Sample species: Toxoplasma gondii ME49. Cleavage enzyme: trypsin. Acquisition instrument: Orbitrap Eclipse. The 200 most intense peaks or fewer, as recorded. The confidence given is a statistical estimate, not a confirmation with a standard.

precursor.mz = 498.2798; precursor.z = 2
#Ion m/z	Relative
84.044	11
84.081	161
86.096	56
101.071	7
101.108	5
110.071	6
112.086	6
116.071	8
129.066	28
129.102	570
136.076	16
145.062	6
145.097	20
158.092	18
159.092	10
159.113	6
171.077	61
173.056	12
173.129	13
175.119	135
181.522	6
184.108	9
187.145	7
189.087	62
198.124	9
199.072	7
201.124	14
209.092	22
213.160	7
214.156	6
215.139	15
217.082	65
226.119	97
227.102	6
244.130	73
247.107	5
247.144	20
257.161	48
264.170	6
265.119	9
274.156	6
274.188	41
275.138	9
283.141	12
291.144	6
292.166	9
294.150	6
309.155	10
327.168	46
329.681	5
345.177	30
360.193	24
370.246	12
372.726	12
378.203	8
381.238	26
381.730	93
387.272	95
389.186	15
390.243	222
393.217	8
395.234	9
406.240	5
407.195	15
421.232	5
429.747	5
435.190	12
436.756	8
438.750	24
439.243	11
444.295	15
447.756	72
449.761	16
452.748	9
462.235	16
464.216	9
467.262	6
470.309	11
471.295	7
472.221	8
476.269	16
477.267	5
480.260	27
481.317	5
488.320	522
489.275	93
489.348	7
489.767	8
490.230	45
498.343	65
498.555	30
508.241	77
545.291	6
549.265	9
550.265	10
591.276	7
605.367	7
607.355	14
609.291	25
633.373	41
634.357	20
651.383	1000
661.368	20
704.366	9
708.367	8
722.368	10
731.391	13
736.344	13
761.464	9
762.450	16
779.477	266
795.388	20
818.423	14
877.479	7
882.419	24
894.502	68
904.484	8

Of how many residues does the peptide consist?
Length: 8 residues.

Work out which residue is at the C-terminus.
Arginine, R.

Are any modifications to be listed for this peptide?
No reportable modification.

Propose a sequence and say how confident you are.
1. TDKYTIVR - secure

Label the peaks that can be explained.
imm K-NH3 84.081, imm L/I 86.096, imm K 101.108, imm R-NH3 112.086, imm Y 136.076, y1-NH3 158.092, y1 175.119, internal TI-CO 187.145, a2 189.087, b2-H2O 199.072, internal IV 213.160, internal TI 215.139, b2 217.082, internal DK 244.130, internal YT-H2O 247.107, y2-NH3 257.161, internal KY-CO 264.170, internal YT 265.119, y2 274.188, internal KY 292.166, b3-H2O 327.168, b3 345.177, internal YTI-H2O 360.193, y3-NH3 370.246, internal YTI 378.203, y6-H2O 2+ 381.238, y6-NH3 2+ 381.730, y3 387.272, y6 2+ 390.243, internal DKY 407.195, y7-H2O 2+ 438.750, y7-NH3 2+ 439.243, y7 2+ 447.756, y4-H2O 470.309, y4-NH3 471.295, y4 488.320, precursor-H2O 2+ 489.275, precursor-NH3 2+ 489.767, b4-H2O 490.230, b4 508.241, b5-H2O 591.276, b5 609.291, y5-H2O 633.373, y5-NH3 634.357, y5 651.383, b6-H2O 704.366, b6 722.368, y6-H2O 761.464, y6-NH3 762.450, y6 779.477, y7-NH3 877.479, y7 894.502

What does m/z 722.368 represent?
m/z 722.368 represents b6, namely the first 6 residues (TDKYTI), charge 1+.

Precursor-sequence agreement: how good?
That is an error of +0.3 ppm, since the calculated m/z is 498.2796.

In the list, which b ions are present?
b2, b3, b4, b5 and b6.